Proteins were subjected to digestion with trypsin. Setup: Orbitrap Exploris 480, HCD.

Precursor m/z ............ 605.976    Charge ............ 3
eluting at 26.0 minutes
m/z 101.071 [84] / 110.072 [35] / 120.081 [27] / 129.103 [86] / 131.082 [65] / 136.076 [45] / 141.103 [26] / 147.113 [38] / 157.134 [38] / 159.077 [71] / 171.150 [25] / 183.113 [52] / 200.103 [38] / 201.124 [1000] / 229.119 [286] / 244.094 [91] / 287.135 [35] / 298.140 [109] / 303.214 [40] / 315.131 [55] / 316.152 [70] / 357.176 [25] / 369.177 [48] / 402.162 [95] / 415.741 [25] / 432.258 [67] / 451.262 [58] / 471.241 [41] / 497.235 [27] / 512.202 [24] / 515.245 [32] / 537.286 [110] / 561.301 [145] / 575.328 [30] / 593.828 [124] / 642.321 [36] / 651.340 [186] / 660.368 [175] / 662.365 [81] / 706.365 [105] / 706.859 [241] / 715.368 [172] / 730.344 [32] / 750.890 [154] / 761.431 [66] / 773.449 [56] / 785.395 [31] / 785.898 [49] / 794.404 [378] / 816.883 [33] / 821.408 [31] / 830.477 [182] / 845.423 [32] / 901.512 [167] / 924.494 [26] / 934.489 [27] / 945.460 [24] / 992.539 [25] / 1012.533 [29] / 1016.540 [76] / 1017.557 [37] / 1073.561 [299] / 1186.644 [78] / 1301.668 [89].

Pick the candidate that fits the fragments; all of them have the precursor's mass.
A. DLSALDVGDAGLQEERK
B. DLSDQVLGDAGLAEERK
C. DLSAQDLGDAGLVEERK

Option C: DLSAQDLGDAGLVEERK.

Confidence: 99%
Explained peaks: 147.113 = y1; 303.214 = y2; 432.258 = y3; 561.301 = y4; 660.368 = y5; 773.449 = y6; 830.477 = y7; 415.741 = y7++; 901.512 = y8; 451.262 = y8++; 1016.540 = y9; 1073.561 = y10; 537.286 = y10++; 1186.644 = y11; 593.828 = y11++; 1301.668 = y12; 651.340 = y12++; 715.368 = y13++; 750.890 = y14++; 794.404 = y15++; 229.119 = b2; 316.152 = b3; 515.245 = b5; 129.103 = y1-H2O; 706.365 = y13-H2O++; 706.859 = y13-NH3++; 785.395 = y15-H2O++; 785.898 = y15-NH3++; 298.140 = b3-H2O; 369.177 = b4-H2O; 497.235 = b5-H2O; 201.124 = a2; 131.082 = internal SA-CO; 159.077 = internal SA; 244.094 = internal QD; 315.131 = internal AQD; 357.176 = internal QDL; 402.162 = internal SAQD; 101.071 = Imm-Q
Likely interfering peptide: AGASYVSPFVGR/2 at m/z 605.82, with 200.103 = b3; 287.135 = b4; 575.328 = y5; 662.365 = y6; 761.431 = y7; 924.494 = y8